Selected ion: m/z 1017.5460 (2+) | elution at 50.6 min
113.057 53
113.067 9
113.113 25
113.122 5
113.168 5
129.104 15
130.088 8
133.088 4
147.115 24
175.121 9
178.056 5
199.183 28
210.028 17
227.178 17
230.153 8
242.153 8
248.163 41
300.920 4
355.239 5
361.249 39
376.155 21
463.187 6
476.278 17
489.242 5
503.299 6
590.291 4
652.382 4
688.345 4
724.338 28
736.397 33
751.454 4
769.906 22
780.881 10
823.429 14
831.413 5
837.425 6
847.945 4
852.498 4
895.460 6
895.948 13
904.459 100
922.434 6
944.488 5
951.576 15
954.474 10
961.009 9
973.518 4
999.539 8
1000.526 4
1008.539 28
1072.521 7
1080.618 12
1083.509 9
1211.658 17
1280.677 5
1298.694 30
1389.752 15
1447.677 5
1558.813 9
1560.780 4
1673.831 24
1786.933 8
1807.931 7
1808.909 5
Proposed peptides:
* ILPGDRVTVEMSPYDLTK, very high
Modifications: none
Elemental formula: C90H148N22O29S
Calculated monoisotopic mass: 2033.0503 Da
Bond coverage: 14 of 17
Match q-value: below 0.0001
Residues the ladder does not order: P3-D5, P13-Y14
Interpreted peaks: y1 +K = 147.115; y2 +T = 248.163; y3 +L = 361.249; y4 +D = 476.278; y6 +PY = 736.397; y7 +S = 823.429; y8 +M = 954.474; y9 +E = 1083.509; y13++ = 769.906; y16++ +PGD = 904.459; y17++ +L = 961.009; b2 +IL = 227.178; b6 = 652.382; b7 +V = 751.454; b8 +T = 852.498; b9 +V = 951.576; b10 +E = 1080.618; b11 +M = 1211.658; b12 +S = 1298.694; b14 +PY = 1558.813; b15 +D = 1673.831; b15++ = 837.425; b16 +L = 1786.933; b17++ +T = 944.488; y1-H2O = 129.104; y1-NH3 = 130.088; y2-H2O = 230.153; y16-H2O++ = 895.460; y16-NH3++ = 895.948; b12-H2O = 1280.677; a2 = 199.183; precursor-H2O++ = 1008.539; int(PYD) = 376.155; int(SPYD) = 463.187; int(PYDL) = 489.242; int(PYDLT) = 590.291

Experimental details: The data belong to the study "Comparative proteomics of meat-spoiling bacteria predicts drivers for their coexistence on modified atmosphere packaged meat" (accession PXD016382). Experimental condition: material: bacterial cells; medium: meat simulation medium; time: exponential growth phase. Proteins were digested with trypsin. Instrument: Q Exactive HF-X, HCD.